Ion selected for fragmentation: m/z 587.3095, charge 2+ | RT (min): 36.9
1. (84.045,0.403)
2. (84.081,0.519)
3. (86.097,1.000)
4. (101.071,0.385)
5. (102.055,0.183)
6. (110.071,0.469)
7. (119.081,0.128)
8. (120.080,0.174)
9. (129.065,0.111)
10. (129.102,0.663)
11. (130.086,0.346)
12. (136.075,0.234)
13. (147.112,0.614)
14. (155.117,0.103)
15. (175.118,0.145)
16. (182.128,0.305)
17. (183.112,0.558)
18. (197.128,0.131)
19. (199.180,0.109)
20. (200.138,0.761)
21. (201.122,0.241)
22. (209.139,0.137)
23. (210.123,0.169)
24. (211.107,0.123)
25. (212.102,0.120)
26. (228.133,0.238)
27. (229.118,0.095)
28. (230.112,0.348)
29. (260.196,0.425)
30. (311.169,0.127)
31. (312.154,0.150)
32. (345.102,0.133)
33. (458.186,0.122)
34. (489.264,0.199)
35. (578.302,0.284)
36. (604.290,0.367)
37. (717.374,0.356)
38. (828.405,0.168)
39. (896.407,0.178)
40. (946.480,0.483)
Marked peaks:
imm. Q-NH3	84.045
imm. K-NH3	84.081
imm. L/I	86.097
a1	101.071
y1-H2O	129.102
y1-NH3	130.086
y1	147.112
int(VT-H2O)	183.112
a2	200.138
int(VT)	201.122
b2-H2O	210.123
b2-NH3	211.107
int(TQ-H2O)	212.102
b2	228.133
int(ID)	229.118
int(TQ)	230.112
y2	260.196
b3-H2O	311.169
b3-NH3	312.154
int(DND)	345.102
int(IDND)	458.186
y4	489.264
precursor-H2O 2+	578.302
y5	604.290
y6	717.374
y7-NH3	828.405
b8-H2O	896.407
y8	946.480
Ranking:
1. QVTQIDNDLK (99%)
PTMs: none | Molecular formula: C49H84N14O19 | Monoisotopic mass: 1172.6037 Da | Precursor mass error: +0.6 ppm | Backbone bonds with an ion: 6 of 9 | Protein match: V-type proton ATPase subunit C (ATP6V1C1, A0A671V992) | Protein's organism: Sparus aurata | Precursor neutral mass: 1172.604 Da

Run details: Species: Sparus aurata. The sample: material: skin mucus; treatment: hypoxia. Peptides were produced with trypsin as the protease. Acquisition was done on Q Exactive.